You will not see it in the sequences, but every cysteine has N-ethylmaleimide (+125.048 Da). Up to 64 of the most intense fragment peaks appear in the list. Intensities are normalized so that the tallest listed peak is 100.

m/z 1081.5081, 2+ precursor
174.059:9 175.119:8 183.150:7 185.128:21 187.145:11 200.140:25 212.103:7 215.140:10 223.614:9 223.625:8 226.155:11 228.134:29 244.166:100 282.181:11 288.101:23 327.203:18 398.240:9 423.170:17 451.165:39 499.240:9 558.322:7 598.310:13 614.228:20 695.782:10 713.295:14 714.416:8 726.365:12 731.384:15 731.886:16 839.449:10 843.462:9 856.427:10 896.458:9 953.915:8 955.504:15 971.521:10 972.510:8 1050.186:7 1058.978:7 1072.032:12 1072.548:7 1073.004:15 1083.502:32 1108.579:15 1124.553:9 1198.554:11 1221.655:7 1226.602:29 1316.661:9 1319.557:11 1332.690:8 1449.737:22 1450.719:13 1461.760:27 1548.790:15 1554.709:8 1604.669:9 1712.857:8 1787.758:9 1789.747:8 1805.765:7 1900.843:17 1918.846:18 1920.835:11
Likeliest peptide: [Acetyl]-MNYYVCLHQEGVNSIPK (secure, 99%)
Modifications: acetylation on the N-terminus; Chemical formula: C96H144N24O29S2; Monoisotopic mass: 2160.9972 Da; Error: +2.0 ppm; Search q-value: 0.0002
Peak assignments: y2 244.166, b3 451.165, b2 288.101, b4 614.228, b15 1918.846, a3 423.170, b15-H2O 1900.843, y10 1108.579, prec-NH3 2+ 1073.004, y13 1548.790, b5 713.295, b9 1319.557, y2-H2O 226.155, y9 971.521, y14 2+ 856.427, y8 843.462, b14-H2O 1787.758, b1 174.059, y7 714.416, y11 1221.655, y5 558.322, b14 1805.765

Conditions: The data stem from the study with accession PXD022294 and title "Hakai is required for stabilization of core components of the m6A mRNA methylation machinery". Taxonomy: Drosophila melanogaster. The study asks how the E3 ubiquitin ligase Hakai contributes to the m6A mRNA methyltransferase complex in Drosophila S2R+ cells. Proteome analyses compared Hakai-depleted cells with lacZ dsRNA control cells using SILAC forward and reverse label swaps, and label-free proteomes were acquired for control knockdowns. Conditions of this sample: strain: S2R+; material: cells; silac mix: Hakai knockdown (heavy) vs lacZ control knockdown (light), forward. Digestion protease: trypsin. Spectra were acquired by HCD fragmentation; the instrument was Q Exactive Plus.